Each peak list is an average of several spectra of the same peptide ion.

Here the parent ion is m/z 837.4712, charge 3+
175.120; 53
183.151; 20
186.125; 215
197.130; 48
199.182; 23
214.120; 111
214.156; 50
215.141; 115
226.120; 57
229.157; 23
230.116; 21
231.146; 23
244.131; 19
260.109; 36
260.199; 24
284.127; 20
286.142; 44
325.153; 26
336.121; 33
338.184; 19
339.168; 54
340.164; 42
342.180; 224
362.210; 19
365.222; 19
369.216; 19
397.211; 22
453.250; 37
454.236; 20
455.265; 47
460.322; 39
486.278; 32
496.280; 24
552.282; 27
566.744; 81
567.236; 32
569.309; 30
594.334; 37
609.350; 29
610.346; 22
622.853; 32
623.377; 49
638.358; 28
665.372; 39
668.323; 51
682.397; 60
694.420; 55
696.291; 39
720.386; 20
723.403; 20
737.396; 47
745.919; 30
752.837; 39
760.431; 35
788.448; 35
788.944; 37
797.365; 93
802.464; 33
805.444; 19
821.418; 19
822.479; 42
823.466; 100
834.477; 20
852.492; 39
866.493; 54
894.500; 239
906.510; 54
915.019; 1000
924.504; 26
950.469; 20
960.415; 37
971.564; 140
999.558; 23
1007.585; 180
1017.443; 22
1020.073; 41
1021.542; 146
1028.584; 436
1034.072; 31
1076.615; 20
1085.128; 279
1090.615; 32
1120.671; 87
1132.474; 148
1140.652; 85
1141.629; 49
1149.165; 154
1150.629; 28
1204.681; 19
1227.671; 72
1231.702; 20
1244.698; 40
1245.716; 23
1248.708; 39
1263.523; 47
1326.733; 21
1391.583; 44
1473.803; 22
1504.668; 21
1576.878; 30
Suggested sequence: NVQINLPGALFVPNSLLNQFRR
Conf.: confident
Mods: none
Molecular formula: C114H184N34O30
Intensity explained: 54%
Backbone bonds with an ion: 10 of 21
Peaks accounted for: y1 175.120, a2 186.125, VP internal 197.130, b2 214.120, PGA internal 226.120, b3-NH3 325.153, b3 342.180, b4 455.265, PGALF internal 486.278, b5-NH3 552.282, b5 569.309, y10(2+) 622.853, b6-NH3 665.372, b6 682.397, y12(2+) 745.919, y13(2+) 802.464, y15(2+) 866.493, y16-NH3(2+) 906.510, y16(2+) 915.019, y17(2+) 971.564, y18-NH3(2+) 1020.073, y18(2+) 1028.584, y19-NH3(2+) 1076.615, y19(2+) 1085.128, y20-NH3(2+) 1140.652, y20(2+) 1149.165, b11-NH3 1150.629, y10-NH3 1227.671, y10 1244.698, y10 M+1 1245.716, y11-NH3 1326.733, y12-NH3 1473.803

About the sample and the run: The sample originates from Escherichia coli. Fragmented by HCD.